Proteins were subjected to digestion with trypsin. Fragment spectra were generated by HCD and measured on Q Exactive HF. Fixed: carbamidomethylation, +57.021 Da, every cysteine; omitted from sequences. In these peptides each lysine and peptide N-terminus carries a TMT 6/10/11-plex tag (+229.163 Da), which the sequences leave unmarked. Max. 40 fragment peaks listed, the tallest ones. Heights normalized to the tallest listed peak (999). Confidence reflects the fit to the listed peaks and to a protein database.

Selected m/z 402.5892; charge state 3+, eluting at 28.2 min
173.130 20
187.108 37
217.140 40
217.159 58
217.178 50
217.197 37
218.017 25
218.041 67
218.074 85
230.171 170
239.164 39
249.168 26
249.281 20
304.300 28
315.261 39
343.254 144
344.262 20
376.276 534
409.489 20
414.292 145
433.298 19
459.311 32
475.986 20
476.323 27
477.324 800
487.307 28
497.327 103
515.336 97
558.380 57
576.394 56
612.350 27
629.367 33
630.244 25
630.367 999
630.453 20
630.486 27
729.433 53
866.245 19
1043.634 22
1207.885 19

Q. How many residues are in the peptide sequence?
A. Residue count: 7.

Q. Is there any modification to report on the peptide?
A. None.

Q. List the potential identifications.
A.
#1 LATDVTK (prob. 95%)

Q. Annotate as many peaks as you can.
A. 230.171 is whole tag, 239.164 is y2++, 315.261 is a1, 343.254 is b1, 376.276 is y1, 414.292 is b2, 459.311 is y2-H2O, 477.324 is y2, 497.327 is b3-H2O, 515.336 is b3, 558.380 is y3-H2O, 576.394 is y3, 612.350 is b4-H2O, 630.367 is b4, 729.433 is b5

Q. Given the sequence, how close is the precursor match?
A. We calculate m/z 402.5884, so the error is +2.1 ppm.

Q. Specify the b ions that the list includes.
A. b1, b2, b3, b4 and b5.

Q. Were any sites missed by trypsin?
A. It has none.